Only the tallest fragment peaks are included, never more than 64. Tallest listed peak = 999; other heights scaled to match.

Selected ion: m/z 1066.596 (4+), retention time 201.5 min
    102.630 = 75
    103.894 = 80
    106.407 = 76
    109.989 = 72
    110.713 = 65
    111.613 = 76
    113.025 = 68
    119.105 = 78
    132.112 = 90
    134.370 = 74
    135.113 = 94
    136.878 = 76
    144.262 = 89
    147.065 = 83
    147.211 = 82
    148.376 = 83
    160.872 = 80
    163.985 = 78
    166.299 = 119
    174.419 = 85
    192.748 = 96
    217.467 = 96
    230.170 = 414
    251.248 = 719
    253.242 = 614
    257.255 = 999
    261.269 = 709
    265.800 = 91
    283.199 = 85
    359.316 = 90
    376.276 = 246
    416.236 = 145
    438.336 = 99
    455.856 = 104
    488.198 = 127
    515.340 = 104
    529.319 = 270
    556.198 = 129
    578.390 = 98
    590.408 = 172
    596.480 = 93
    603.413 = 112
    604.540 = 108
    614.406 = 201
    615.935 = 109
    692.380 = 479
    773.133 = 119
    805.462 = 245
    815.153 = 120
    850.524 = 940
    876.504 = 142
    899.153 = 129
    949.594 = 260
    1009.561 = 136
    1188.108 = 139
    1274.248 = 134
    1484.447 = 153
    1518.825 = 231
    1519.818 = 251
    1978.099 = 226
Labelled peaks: [(230.170, "cleaved tag"), (376.276, "y1"), (416.236, "b2"), (529.319, "b3"), (590.408, "y3"), (692.380, "b4"), (805.462, "b5"), (850.524, "y5"), (876.504, "b6"), (949.594, "y6")]
What it could be:
- [+229.1629]-DALYIASLETLDNGK[+229.1629]PFK[+229.1629]DSYGIDVPYTIK[+229.1629]	very likely
Modifications: a TMT 6/10/11-plex tag on the N-terminus, a TMT 6/10/11-plex tag on K15, a TMT 6/10/11-plex tag on K18 and a TMT 6/10/11-plex tag on K30
Elemental formula: C186[13C]16H316N38[15N]4O57
Measured neutral mass: 4262.355 Da
Order not fixed by the main ion series: D1-A2, S7-D24, P26-Y27, T28-I29

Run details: Origin (species): Mytilus galloprovincialis. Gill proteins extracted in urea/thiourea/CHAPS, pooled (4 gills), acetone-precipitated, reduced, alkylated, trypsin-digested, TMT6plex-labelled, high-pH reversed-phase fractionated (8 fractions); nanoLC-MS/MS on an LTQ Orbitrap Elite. Sample conditions: run type: fraction series; material: gills; mixed conditions: control, solvent control (acetone) and TDCPP 10 µg/L at 7 and 28 days; extract: high pH reversed-phase peptide fraction; fraction: fraction 6. Protein cleavage by trypsin. MS used: LTQ Orbitrap Elite.